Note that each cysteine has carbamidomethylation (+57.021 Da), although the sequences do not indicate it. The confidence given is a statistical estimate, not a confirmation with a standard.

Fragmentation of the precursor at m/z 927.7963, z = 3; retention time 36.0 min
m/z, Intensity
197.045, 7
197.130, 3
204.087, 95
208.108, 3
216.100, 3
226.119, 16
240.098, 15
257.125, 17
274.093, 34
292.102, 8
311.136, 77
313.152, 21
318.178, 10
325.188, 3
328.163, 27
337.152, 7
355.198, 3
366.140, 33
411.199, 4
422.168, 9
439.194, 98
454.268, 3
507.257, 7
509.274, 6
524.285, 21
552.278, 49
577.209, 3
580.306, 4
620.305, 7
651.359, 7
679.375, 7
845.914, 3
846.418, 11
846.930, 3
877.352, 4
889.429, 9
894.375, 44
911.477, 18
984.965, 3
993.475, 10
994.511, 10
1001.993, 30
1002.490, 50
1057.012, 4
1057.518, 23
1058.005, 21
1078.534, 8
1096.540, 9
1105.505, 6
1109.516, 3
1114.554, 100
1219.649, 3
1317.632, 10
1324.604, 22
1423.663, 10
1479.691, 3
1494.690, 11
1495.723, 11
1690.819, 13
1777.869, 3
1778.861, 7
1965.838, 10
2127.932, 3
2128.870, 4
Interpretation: (-17.03)-QAQQIVQPQSPVAVSQSKPGCFDNGK [almost certain, 99%]
Monoisotopic mass: 2780.3552 Da; Precursor mass error: +4.3 ppm; Intensity explained: 58%; Bonds covered: 13 of 25; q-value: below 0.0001; Protein: Fibronectin (Fn1, P11276); Location: 33-58; Measured neutral mass: 2780.367 Da; Order not shown by the fragments: Q1-Q3, P8-Q9, P11-V12, S15-Q16, S17-K18, P19-D23, N24-K26
Annotated peaks: 439.19 = b4 | 311.14 = b3 | 1002.49 = y19++ iso1 | 552.28 = b5 | 894.38 = y8 | 1001.99 = y19++ | 328.16 = internal AQQ | 1057.52 = y20-NH3++ | 1324.60 = y12 | 313.15 = internal PQS | 524.29 = a5 | 257.13 = internal QQ | 226.12 = internal QP | 1690.82 = y16 | 1494.69 = y14 | 1423.66 = y13 | 993.48 = y19-NH3++ | 318.18 = y3 | 422.17 = b4-NH3 | 889.43 = y17++ | 651.36 = b6 | 1778.86 = y17 iso1 | 509.27 = internal PQSPV | 411.20 = a4 | 1057.01 = y20-H2O++ | 580.31 = internal PQSPVA | 877.35 = y8-NH3 | 1109.52 = y10 | 1777.87 = y17 | 325.19 = internal VQP | 454.27 = internal PVAVS | 355.20 = internal SPVA | 216.10 = internal QS | 845.91 = y16++ | 197.13 = internal PV | 577.21 = internal PGCFD

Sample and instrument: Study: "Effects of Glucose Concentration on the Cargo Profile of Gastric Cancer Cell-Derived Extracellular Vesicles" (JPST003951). The sample comes from Mus musculus. Recorded for this sample: strain: GAN-KP gastric cancer cells; material: extracellular vesicles from conditioned medium. Enzyme: trypsin. The measurements were made on Q Exactive.